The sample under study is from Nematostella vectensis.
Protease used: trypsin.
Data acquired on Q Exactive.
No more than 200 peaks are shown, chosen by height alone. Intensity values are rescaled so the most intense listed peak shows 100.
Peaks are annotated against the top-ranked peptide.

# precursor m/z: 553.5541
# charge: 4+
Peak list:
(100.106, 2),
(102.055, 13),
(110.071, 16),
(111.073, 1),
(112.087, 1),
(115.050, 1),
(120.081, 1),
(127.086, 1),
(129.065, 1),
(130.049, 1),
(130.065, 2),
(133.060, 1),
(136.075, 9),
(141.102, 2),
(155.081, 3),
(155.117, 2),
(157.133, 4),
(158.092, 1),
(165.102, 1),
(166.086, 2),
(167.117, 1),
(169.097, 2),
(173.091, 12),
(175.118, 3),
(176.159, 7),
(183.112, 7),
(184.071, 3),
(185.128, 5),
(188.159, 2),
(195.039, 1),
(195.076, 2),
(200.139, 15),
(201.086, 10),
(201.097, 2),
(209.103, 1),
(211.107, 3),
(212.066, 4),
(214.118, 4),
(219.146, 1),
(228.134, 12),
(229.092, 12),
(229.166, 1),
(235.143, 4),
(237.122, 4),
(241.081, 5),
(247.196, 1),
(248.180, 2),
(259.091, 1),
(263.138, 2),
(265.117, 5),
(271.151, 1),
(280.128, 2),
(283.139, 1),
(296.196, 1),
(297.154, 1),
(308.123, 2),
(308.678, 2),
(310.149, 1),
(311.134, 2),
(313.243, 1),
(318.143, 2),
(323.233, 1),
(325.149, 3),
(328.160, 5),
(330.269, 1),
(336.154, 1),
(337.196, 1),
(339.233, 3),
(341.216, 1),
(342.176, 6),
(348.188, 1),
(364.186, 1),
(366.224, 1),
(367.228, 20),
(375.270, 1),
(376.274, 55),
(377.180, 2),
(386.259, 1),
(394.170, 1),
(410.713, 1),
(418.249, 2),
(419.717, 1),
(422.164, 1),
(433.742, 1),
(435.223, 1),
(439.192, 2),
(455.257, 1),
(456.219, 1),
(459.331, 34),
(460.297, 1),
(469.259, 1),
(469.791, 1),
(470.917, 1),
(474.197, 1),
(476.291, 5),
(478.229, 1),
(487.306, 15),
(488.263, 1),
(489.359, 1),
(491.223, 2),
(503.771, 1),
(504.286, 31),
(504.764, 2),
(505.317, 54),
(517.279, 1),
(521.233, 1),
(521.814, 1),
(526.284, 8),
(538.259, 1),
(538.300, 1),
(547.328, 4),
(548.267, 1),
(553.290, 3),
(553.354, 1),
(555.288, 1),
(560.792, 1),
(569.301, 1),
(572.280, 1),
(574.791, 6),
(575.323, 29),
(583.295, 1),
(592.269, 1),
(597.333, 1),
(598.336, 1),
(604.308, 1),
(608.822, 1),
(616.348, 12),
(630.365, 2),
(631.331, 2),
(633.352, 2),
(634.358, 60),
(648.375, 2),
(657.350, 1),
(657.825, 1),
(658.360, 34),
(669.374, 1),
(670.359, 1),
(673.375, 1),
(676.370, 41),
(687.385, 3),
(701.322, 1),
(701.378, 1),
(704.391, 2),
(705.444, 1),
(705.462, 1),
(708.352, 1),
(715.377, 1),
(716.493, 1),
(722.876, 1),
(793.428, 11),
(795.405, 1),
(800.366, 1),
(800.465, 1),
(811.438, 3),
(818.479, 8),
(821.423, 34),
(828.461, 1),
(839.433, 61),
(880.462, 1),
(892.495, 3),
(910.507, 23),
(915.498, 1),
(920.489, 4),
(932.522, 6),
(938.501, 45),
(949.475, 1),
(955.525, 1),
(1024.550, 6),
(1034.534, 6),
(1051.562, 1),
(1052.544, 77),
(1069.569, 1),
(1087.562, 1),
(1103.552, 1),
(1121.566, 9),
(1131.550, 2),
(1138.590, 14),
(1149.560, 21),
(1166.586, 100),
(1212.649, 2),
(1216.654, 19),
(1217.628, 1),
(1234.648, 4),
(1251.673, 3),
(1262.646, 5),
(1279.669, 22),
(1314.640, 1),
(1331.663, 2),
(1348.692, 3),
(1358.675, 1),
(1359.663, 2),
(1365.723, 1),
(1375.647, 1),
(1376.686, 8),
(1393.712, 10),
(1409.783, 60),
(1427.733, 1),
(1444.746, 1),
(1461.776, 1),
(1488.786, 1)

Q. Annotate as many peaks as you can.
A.
y1+ +K[+229.1629] 376.274
y2+ +E 505.317
y3+ +E 634.358
y5+ +IA 818.479
y6+ +N 932.522
b1+ +[+229.1629]-H 367.228
b2+ +H 504.286
b3+ +A 575.323
b4+ +T 676.370
b5+ +Y 839.433
b6+ +V 938.501
b7+ +N 1052.544
b8+ +N 1166.586
b9+ +L 1279.669
b10+ +N 1393.712
y2-H2O+ 487.306
y3-H2O+ 616.348
y3-H2O++ 308.678
y4-H2O+ 687.385
y5-H2O+ 800.465
y6-NH3+ 915.498
b4-H2O+ 658.360
b5-H2O+ 821.423
b6-H2O+ 920.489
b7-H2O+ 1034.534
b8-NH3+ 1149.560
b8-H2O++ 574.791
b9-NH3+ 1262.646
b9-H2O++ 631.331
b10-NH3+ 1376.686
b11-H2O+ 1488.786
a1+ 339.233
a2+ 476.291
a3+ 547.328
a4+ 648.375
a5+ 811.438
a6+ 910.507
a7+ 1024.550
a8+ 1138.590
a9+ 1251.673
a10+ 1365.723
internal AT-H2O 155.081
internal IA-CO 157.133
internal AT 173.091
internal IA 185.128
internal NL-CO 200.139
internal AE 201.086
internal NN-CO 201.097
internal HA 209.103
internal VN 214.118
internal NL 228.134
internal NN 229.092
internal YV-CO 235.143
internal TY-CO 237.122
internal EE-H2O 241.081
internal EE 259.091
internal YV 263.138
internal TY 265.117
internal HAT 310.149
internal ATY-H2O 318.143
internal VNN 328.160
internal ATY 336.154
internal LNI 341.216
internal NNL 342.176
internal TYV 364.186
internal YVN 377.180
internal ATYV 435.223
internal NLNI 455.257
internal NNLN 456.219
internal TYVN 478.229
internal YVNN 491.223
imm(E) 102.055
imm(H) 110.071
imm(Y) 136.075

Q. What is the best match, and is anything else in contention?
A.
  [+229.1629]-HHATYVNNLNIAEEK[+229.1629]	0.99

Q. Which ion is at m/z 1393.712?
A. m/z: 1393.712 | Ion: b10+ | Description: the first 10 residues (HHATYVNNLN), charge 1+

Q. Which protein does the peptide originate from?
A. Superoxide dismutase (NEMVEDRAFT_v1g236349, A7RHP7), residues 53 to 67.

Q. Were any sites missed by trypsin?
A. The peptide contains none.

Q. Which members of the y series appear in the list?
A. y1, y2, y3, y5 and y6.